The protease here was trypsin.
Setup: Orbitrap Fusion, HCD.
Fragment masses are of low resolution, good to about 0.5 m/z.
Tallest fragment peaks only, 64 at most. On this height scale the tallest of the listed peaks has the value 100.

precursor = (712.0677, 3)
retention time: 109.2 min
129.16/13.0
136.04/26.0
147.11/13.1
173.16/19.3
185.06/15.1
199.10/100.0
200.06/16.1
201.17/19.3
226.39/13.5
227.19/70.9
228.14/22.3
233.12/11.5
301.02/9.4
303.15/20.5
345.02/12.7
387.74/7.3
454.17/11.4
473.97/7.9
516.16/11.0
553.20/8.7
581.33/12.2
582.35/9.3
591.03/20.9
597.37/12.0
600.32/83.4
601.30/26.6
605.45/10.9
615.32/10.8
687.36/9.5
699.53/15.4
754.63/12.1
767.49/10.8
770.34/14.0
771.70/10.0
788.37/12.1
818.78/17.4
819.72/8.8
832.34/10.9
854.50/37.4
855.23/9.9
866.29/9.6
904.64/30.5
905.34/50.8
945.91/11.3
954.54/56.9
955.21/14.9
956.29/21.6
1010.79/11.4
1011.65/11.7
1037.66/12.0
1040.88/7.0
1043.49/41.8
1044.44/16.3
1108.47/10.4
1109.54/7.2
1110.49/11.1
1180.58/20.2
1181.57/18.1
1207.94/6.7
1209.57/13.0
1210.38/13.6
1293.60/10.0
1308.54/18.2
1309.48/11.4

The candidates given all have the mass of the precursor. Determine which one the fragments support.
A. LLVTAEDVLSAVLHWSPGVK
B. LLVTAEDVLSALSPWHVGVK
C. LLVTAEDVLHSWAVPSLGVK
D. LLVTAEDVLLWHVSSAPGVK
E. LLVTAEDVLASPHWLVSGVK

The peptide is LLVTAEDVLHSWAVPSLGVK (C). Matched b and y ions per candidate: 12 for A, 13 for B, 19 for C, 13 for D and 15 for E.

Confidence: near certain, 99%
Ions assigned: 147.11 y1, 199.10 a2, 227.19 b2, 303.15 y3, 591.03 y11^2+, 600.32 y6, 601.30 y6 isotope, 699.53 y7, 754.63 y14^2+, 770.34 y8, 818.78 y15^2+, 854.50 y16^2+, 905.34 y17^2+, 954.54 b9 or y18^2+, 1043.49 y10, 1044.44 y10 isotope, 1180.58 y11, 1181.57 y11 isotope, 1293.60 y12